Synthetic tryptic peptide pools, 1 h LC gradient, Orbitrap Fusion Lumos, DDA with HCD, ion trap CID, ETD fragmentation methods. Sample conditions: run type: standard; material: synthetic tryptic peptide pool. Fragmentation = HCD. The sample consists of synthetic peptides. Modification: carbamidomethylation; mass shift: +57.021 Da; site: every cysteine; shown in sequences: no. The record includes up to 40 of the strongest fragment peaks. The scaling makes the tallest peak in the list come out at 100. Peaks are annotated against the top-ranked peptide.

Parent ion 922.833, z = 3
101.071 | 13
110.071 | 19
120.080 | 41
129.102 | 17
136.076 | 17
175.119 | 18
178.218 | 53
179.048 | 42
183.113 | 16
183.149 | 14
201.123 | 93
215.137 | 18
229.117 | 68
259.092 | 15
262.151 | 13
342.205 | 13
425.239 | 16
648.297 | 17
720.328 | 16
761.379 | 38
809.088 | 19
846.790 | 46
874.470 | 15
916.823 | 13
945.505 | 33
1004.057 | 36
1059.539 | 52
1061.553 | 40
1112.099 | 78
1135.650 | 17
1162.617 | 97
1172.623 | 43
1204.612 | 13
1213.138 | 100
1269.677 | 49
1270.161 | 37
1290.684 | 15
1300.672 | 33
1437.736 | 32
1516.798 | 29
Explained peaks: 175.119 y1 +R, 262.151 y2 +S, 648.297 y5 +EQE, 761.379 y6 +L, 874.470 y7 +L, 945.505 y8 +A, 1059.539 y9 +N, 1172.623 y10 +L, 1300.672 y11 +Q, 1437.736 y12 +H, 1004.057 y17++, 1061.553 y18++ +D, 1112.099 y19++ +T, 1162.617 y20++ +T, 1213.138 y21++ +T, 809.088 y21+++, 1269.677 y22++ +L, 846.790 y22+++, 229.117 b2 +EV, 342.205 b3 +L, 1204.612 y21-NH3++, 425.239 b4-H2O, 201.123 a2, 916.823 prec-H2O+++, 215.137 internal LT, 101.071 Imm-Q, 110.071 Imm-H, 1270.161 y22++ M+1
Match: EVLTTTDSQKLLHQLNALLEQESR
ID confidence: fairly high
Modified residues: none
Chemical formula: C118H200N34O42
Explained intensity: 78%
Observed mass: 2765.477 Da
Peptide ends: one end was not made by the enzyme
Stretches of unproven order: E1-V2, S8-L12, E20-E22